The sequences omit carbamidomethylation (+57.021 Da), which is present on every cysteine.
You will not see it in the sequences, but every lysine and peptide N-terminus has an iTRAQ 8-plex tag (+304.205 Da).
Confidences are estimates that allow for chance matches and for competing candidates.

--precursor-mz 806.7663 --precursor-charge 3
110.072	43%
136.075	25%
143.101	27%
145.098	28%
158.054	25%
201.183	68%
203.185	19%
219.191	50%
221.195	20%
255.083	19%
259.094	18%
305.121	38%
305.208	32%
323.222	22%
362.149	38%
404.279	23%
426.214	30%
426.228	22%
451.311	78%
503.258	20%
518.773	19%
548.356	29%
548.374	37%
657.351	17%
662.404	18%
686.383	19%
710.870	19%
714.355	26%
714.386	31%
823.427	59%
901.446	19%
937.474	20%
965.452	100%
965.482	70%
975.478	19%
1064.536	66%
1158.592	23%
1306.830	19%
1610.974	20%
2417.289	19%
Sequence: Q[Ammonia-loss]SPGGHNVIWGLYSALK (prob. 25%) or another sequence or form (prob. 75%)
Fragment annotation: imm H at 110.072, imm Y at 136.075, b6^2 at 426.214, y1 at 451.311, b4 at 657.351, b11^2 at 710.870, b5 at 714.386, a7 at 937.474, b7 at 965.482, b8 at 1064.536

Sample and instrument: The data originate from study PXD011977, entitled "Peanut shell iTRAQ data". The analysed material came from Arachis hypogaea. The sample: run type: fraction series; material: shell; extract: high-pH reversed-phase peptide fraction; itraq channels: mixed treatment conditions. Digested with trypsin. Instrument = TripleTOF 5600.